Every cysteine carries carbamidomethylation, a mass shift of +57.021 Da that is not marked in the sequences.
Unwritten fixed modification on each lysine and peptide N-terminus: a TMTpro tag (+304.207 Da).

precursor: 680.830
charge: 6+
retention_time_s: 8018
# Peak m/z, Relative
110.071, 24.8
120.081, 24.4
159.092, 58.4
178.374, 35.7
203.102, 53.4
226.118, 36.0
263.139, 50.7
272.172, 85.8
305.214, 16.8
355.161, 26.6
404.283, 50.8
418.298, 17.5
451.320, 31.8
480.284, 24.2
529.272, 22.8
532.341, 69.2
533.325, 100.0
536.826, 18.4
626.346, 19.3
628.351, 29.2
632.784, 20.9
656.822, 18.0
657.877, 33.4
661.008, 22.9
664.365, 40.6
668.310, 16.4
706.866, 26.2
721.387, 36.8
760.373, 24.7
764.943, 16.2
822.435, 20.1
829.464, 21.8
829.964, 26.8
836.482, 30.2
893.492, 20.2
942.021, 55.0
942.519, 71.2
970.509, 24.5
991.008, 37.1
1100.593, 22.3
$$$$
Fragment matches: y2 (272.172), b1 (404.283), b2 (533.325), b3 (664.365), b4 (721.387), b5 (822.435), internal PQE (355.161), W immonium (159.092), cleaved tag (305.214)
Sequence: VEMGTSSQNDVDM(+15.99)SWIPQETLNQINKAS(+79.97)PR
ID confidence: 25%
Other candidates: VEMGTS(+79.97)SQNDVDM(+15.99)SWIPQETLNQINKASPR, probability 15%; VEMGTSS(+79.97)QNDVDM(+15.99)SWIPQETLNQINKASPR, probability 10%
The peaks do not settle the modification site.

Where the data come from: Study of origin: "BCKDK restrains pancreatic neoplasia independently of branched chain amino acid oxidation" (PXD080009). Material from Mus musculus was analysed. Experimental condition: material: pancreas tissue; extract: phosphopeptide enrichment (Fe-NTA). Digestion: trypsin. The instrument was Orbitrap Fusion Lumos, and the fragmentation method was HCD.